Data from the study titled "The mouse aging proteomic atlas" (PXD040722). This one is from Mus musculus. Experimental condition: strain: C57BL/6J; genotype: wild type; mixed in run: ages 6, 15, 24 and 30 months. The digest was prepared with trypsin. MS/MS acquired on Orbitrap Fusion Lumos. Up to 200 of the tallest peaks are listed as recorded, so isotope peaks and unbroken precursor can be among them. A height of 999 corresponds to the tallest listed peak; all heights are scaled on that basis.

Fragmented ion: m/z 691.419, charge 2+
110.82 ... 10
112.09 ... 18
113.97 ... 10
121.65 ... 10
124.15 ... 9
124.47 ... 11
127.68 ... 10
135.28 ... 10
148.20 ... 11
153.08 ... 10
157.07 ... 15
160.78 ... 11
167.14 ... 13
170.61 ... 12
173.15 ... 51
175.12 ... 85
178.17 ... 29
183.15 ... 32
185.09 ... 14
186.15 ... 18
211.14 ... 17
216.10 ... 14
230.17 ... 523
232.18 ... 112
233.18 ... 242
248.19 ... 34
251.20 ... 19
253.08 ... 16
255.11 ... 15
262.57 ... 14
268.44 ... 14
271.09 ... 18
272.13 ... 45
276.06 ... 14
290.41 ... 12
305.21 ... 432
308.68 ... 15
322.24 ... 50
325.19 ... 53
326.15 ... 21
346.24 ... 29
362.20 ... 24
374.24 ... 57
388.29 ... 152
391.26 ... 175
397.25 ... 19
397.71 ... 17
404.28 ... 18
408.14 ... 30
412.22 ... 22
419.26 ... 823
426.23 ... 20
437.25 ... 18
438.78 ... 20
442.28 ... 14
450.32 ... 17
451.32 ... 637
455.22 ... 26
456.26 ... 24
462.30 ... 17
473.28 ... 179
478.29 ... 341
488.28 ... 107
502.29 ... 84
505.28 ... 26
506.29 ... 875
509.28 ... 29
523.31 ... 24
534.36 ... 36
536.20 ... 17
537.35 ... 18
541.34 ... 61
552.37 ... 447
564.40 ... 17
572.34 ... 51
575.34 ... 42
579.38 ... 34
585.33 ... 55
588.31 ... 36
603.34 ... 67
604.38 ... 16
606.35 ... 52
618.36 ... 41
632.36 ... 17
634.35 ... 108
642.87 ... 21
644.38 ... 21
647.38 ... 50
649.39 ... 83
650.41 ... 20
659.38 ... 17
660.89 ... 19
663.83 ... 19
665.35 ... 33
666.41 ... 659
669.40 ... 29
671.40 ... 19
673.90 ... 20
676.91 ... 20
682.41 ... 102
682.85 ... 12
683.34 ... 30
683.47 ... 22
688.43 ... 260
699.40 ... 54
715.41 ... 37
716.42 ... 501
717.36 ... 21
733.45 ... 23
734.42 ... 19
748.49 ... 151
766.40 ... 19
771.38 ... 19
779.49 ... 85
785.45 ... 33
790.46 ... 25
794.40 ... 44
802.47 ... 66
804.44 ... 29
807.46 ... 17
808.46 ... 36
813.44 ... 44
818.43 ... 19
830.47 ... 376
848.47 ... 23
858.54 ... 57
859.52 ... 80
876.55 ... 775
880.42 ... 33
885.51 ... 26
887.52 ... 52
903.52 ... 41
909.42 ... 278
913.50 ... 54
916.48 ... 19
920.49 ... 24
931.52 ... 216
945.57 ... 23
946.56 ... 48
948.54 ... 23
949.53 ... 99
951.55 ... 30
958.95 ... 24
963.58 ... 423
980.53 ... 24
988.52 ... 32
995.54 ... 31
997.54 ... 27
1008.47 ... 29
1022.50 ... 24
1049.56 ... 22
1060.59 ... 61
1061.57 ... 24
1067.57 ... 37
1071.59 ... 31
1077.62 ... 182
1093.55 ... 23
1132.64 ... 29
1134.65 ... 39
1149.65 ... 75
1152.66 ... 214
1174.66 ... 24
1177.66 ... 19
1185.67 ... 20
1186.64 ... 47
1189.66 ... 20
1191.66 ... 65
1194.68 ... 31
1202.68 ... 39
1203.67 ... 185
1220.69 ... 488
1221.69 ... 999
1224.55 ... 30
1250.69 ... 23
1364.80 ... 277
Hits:
1. [TMTpro]-NSPINTK[TMTpro] (firm, 99%)
Formula: C48[13C]14H106N12[15N]4O18
Intensity explained: 54%
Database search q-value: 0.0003
Organism: Mus musculus
Observed mass: 1380.823 Da
Peak identities: [(183.15, "int(PI-CO)"), (185.09, "int(SP)"), (211.14, "int(PI)"), (216.10, "int(NT)"), (305.21, "whole tag"), (325.19, "int(PIN)"), (391.26, "a1"), (412.22, "int(SPIN)"), (419.26, "b1"), (426.23, "int(PINT)"), (438.78, "y5^2"), (451.32, "y1"), (473.28, "y6-H2O^2"), (478.29, "a2"), (488.28, "b2-H2O"), (506.29, "b2"), (534.36, "y2-H2O"), (552.37, "y2"), (575.34, "a3"), (585.33, "b3-H2O"), (603.34, "b3"), (649.39, "y3-NH3"), (666.41, "y3"), (682.41, "precursor-H2O^2"), (688.43, "a4"), (699.40, "b4-NH3"), (716.42, "b4"), (779.49, "y4"), (802.47, "a5"), (813.44, "b5-NH3"), (830.47, "b5"), (858.54, "y5-H2O"), (859.52, "y5-NH3"), (876.55, "y5"), (903.52, "a6"), (913.50, "b6-H2O"), (931.52, "b6"), (945.57, "y6-H2O"), (946.56, "y6-NH3"), (963.58, "y6")]